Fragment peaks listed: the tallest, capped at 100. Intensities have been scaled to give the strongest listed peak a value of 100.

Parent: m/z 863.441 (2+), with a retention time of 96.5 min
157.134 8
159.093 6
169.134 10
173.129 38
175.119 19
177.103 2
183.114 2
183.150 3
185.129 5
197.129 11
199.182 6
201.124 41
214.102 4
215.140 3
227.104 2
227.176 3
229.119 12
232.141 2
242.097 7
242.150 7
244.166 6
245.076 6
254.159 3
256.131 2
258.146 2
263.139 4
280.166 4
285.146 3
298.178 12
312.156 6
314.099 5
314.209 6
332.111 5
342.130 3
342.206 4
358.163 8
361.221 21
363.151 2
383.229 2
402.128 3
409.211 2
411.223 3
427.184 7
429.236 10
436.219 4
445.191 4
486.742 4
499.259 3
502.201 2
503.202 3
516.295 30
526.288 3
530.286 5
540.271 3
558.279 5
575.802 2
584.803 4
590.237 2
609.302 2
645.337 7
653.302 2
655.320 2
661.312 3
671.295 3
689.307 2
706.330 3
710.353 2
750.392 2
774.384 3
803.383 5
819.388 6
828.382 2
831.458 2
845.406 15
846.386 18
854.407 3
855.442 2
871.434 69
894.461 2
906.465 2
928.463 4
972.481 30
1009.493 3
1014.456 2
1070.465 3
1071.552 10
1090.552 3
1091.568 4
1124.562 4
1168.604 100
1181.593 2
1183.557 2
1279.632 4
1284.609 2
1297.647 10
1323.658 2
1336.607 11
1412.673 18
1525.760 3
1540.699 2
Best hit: SLLDEPVTPEEPRPF (confidence 99%)
Mods: none
Chemical formula: C78H120N18O26
Bond coverage: 11 of 14
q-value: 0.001
Neutral mass: 1724.867 Da
Order not fixed by the main ion series: S1-L2, P12-R13, P14-F15
Peak identities: 169.134: internal PV-CO, 173.129: a2, 183.114: b2-H2O, 197.129: internal PV, 199.182: internal LL-CO, 201.124: b2, 227.104: internal EP, 227.176: internal LL, 229.119: internal LD, 245.076: internal DE, 254.159: internal PR, 263.139: y2, 280.166: internal PVT-H2O, 298.178: internal PVT, 314.209: b3, 342.130: internal DEP, 342.206: internal LLD, 358.163: internal LDE, 411.223: b4-H2O, 429.236: b4, 436.219: y7^2, 486.742: y8^2, 516.295: y4, 530.286: a5, 540.271: b5-H2O, 558.279: b5, 575.802: y10-H2O^2, 584.803: y10^2, 609.302: internal PEEPR, 645.337: y5, 774.384: y6, 854.407: y7-NH3, 855.442: b8, 871.434: y7, 972.481: y8, 1071.552: y9, 1168.604: y10, 1279.632: y11-H2O, 1297.647: y11, 1412.673: y12, 1525.760: y13

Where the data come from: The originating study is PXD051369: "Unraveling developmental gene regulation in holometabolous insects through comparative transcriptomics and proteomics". The analysed material came from Bombyx mori. Sample conditions: material: whole animal; time: pupa, day 3 post-pupation; stage: pupa. Cleavage enzyme: trypsin. How were the spectra acquired? On Orbitrap Exploris 480, using HCD.